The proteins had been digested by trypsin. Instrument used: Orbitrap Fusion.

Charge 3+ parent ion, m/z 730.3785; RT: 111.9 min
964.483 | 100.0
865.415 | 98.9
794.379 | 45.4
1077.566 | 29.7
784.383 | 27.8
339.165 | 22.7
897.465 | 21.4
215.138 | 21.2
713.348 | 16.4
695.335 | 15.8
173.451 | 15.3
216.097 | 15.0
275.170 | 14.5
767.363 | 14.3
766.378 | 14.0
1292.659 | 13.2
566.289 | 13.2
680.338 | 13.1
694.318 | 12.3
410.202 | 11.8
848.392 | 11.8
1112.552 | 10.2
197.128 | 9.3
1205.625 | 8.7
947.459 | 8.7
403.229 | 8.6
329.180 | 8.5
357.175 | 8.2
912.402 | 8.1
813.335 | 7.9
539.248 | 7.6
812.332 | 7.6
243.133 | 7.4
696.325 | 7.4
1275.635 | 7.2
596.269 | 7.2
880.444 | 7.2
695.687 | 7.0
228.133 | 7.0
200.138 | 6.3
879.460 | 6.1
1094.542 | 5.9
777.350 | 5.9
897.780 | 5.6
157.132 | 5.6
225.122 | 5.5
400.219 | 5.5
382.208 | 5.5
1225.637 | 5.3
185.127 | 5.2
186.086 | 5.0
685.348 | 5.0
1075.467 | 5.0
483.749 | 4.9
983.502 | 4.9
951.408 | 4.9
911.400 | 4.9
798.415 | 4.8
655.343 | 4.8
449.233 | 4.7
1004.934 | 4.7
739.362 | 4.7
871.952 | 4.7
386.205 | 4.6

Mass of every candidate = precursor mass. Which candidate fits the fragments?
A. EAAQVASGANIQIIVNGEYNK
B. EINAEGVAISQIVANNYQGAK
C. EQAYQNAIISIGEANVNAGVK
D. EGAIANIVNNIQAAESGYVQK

B (EINAEGVAISQIVANNYQGAK). Matched ions (b and y): 0 for A, 17 for B, 0 for C and 1 for D.

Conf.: 99%
Marked peaks: {"275.170": "y3", "403.229": "y4", "566.289": "y5", "680.338": "y6", "794.379": "y7", "865.415": "y8", "964.483": "y9", "1077.566": "y10", "1205.625": "y11", "1292.659": "y12", "243.133": "b2", "357.175": "b3", "713.348": "b7", "784.383": "b8", "897.465": "b9", "1112.552": "b11", "1225.637": "b12", "200.138": "y2-H2O", "386.205": "y4-NH3", "777.350": "y7-NH3", "848.392": "y8-NH3", "947.459": "y9-NH3", "1275.635": "y12-NH3", "225.122": "b2-H2O", "339.165": "b3-H2O", "410.202": "b4-H2O", "539.248": "b5-H2O", "596.269": "b6-H2O", "695.335": "b7-H2O", "696.325": "b7-NH3", "766.378": "b8-H2O", "767.363": "b8-NH3", "879.460": "b9-H2O", "880.444": "b9-NH3", "1094.542": "b11-H2O", "215.138": "a2", "329.180": "a3", "685.348": "a7", "157.132": "internal AI-CO", "185.127": "internal AI", "186.086": "internal NA", "216.097": "internal SQ", "228.133": "internal IN", "400.219": "internal AISQ"}